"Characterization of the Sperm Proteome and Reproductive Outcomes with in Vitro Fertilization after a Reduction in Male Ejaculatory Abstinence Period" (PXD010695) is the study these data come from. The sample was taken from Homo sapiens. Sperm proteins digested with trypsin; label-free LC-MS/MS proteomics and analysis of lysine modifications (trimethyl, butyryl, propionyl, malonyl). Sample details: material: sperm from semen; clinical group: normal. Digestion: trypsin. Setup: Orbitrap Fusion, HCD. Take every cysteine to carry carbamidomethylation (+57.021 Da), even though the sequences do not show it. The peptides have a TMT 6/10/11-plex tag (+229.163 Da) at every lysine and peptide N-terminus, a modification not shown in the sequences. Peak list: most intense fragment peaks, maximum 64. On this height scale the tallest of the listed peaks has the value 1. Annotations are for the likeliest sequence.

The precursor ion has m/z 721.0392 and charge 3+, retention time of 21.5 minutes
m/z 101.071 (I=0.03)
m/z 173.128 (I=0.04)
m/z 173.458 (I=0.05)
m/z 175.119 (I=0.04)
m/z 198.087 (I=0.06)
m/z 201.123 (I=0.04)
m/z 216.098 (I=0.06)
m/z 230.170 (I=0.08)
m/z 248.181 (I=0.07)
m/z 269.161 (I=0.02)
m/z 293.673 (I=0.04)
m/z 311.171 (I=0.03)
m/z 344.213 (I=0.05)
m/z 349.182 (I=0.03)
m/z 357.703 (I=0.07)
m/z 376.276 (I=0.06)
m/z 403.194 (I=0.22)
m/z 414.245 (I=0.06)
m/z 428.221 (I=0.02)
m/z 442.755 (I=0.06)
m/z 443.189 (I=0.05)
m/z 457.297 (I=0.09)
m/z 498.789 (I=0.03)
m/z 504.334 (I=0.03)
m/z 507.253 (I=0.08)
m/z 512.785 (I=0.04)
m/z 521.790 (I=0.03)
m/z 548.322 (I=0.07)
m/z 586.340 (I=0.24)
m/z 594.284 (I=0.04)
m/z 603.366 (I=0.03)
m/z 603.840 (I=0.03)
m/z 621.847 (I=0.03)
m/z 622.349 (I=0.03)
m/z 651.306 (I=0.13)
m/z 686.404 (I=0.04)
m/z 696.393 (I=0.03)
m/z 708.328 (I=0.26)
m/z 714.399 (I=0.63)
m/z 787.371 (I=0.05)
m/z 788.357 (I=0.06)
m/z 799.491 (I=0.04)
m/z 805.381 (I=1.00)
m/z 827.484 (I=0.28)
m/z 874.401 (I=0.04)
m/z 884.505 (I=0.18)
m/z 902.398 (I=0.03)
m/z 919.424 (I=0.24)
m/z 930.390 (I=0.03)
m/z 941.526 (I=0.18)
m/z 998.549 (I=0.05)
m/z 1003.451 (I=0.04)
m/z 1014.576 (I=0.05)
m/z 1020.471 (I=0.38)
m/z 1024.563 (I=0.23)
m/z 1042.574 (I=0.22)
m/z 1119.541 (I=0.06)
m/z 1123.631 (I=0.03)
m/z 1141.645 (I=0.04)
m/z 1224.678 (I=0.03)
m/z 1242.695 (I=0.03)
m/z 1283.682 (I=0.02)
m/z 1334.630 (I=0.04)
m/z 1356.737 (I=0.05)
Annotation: y1 +R at 175.119, y3 +SS at 349.182, y5 +GT at 507.253, y6 +S at 594.284, y7 +G at 651.306, y8 +G at 708.328, y9 +P at 805.381, y9++ at 403.194, y10 +N at 919.424, y11 +T at 1020.471, y12 +V at 1119.541, y15 +GGT at 1334.630, b1 +N at 344.213, b2 +L at 457.297, b3 +E at 586.340, b4 +Q at 714.399, b5 +L at 827.484, b6 +G at 884.505, b7 +G at 941.526, b8 +T at 1042.574, b9 +V at 1141.645, b10 +T at 1242.695, b11 +N at 1356.737, y9-H2O at 787.371, y9-NH3 at 788.357, y10-NH3 at 902.398, y11-NH3 at 1003.451, b4-H2O at 696.393, b8-H2O at 1024.563, b9-H2O at 1123.631, b10-H2O at 1224.678, a4 at 686.404, a5 at 799.491, a8 at 1014.576, int. TV-CO at 173.128, int. TN-H2O at 198.087, int. TV at 201.123, int. TN at 216.098, imm. Q at 101.071, intact tag at 230.170
Sequence: NLEQLGGTVTNPGGSGTSSR - 0.99
Mods: only the fixed ones | Molecular formula: C85[13C]4H150N27[15N]O34 | Error: -0.7 ppm | Matched intensity: 84% | Source protein: Syntaxin-binding protein 2 (STXBP2, Q15833) | Precursor neutral mass: 2160.096 Da